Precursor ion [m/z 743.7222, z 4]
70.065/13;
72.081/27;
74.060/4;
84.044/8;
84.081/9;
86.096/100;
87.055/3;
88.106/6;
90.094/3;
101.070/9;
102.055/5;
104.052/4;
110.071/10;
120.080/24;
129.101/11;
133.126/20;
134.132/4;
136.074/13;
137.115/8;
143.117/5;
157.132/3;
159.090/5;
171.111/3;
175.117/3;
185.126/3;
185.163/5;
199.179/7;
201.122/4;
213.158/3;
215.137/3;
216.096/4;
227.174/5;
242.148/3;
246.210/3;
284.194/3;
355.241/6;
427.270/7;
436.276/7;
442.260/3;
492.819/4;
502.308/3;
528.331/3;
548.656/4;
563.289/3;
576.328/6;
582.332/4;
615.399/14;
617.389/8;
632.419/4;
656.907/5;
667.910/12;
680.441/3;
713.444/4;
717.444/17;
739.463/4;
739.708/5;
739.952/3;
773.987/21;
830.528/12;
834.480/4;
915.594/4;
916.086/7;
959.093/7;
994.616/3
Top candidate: RVVFLKQLASGLLLVTGPLVLNRVPLR, probability 99%
PTMs: none
Formula: C139H243N39O32
Theoretical neutral mass: 2970.8586 Da
Precursor error: +0.4 ppm
Intensity explained: 74%
Backbone bonds with an ion: 12 of 26
Taxon: Homo sapiens
Observed mass: 2970.860 Da
Stretches of unproven order: R1-V3, K6-Q7, S10-L12, G17-L26
Explained peaks: y1 at 175.12; y11^2 at 617.39; y12^2 at 667.91; y13^2 at 717.44; y14^2 at 773.99; y15^2 at 830.53; y18^2 at 959.09; y19^2 at 994.62; b3 at 355.24; b4 at 502.31; b5 at 615.40; b7^2 at 436.28; b8^2 at 492.82; b9^2 at 528.33; b12^2 at 656.91; b13^2 at 713.44; b2-17^2 at 120.08; b7-18^2 at 427.27; parent-17^4 at 739.46; int(GL-28) at 143.12; int(LA-28) at 157.13; int(GL) at 171.11; int(LA) at 185.13; int(LV-28) at 185.16; int(LL-28) at 199.18; int(VT) at 201.12; int(LV) at 213.16; int(ASG) at 216.10; int(LL) at 227.17; int(QL) at 242.15; int(GLL) at 284.19; imm P at 70.07; imm V at 72.08; imm T at 74.06; imm Q-17 at 84.04; imm K-17 at 84.08; imm L/I at 86.10; imm N at 87.06; imm Q at 101.07; parent-17^4+i at 739.71; parent-17^4+2i at 739.95

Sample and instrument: Species of origin: Homo sapiens. The sample: strain: U2OS; material: cells; method: SILAC labelling, Q Exactive. Proteins were subjected to digestion with trypsin. Fragmentation = HCD.